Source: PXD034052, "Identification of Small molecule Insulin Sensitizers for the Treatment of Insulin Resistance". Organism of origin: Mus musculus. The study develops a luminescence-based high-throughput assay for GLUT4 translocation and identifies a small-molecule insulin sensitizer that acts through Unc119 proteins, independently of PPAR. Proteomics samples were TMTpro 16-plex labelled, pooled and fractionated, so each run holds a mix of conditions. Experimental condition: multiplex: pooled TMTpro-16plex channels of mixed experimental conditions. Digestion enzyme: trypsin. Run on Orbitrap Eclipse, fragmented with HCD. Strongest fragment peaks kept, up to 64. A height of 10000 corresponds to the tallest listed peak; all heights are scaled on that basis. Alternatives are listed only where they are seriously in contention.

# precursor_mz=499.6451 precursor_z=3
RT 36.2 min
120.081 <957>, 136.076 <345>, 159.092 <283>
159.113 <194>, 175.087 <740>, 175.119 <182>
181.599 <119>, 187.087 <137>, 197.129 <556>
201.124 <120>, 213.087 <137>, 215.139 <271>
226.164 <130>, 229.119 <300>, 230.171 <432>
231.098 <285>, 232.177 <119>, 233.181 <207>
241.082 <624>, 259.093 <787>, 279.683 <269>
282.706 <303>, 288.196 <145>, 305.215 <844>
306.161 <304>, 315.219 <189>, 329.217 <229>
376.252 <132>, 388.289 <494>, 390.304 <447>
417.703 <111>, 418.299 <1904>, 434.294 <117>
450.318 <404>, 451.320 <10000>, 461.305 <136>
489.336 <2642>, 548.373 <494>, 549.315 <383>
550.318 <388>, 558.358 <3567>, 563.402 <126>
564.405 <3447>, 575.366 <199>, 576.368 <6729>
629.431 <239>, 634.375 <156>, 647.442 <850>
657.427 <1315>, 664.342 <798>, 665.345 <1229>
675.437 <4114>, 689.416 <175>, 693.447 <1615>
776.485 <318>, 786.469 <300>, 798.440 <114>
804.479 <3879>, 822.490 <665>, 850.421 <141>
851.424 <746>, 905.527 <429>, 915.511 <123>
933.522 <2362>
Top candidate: [TMTpro]-LASVEELK[TMTpro]
Chance of being right: 99%
Modifications: a TMTpro tag on the N-terminus and a TMTpro tag on K8
Elemental formula: C55[13C]14H119N11[15N]4O20
Calculated monoisotopic mass: 1495.9107 Da
Bonds covered: 7 of 7
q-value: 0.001
Protein match: Pyruvate dehydrogenase E1 component subunit alpha, somatic form, mitochondrial (Pdha1, P35486)
Cleavage: one end was not made by the enzyme
Order not fixed by the main ion series: none
Annotation: {"451.320": "y1", "576.368": "b3", "675.437": "b4", "804.479": "b5", "558.358": "b3-H2O", "564.405": "y2", "489.336": "b2", "933.522": "b6", "418.299": "b1", "693.447": "y3", "657.427": "b4-H2O", "647.442": "a4", "305.215": "intact tag", "259.093": "int EE", "822.490": "y4", "241.082": "int EE-H2O", "548.373": "a3", "390.304": "a1", "905.527": "a6", "776.485": "a5", "282.706": "y2++", "786.469": "b5-H2O", "229.119": "int VE", "231.098": "int EE-CO", "226.164": "y1++", "915.511": "b6-H2O", "201.124": "int VE-CO", "434.294": "y1-NH3"}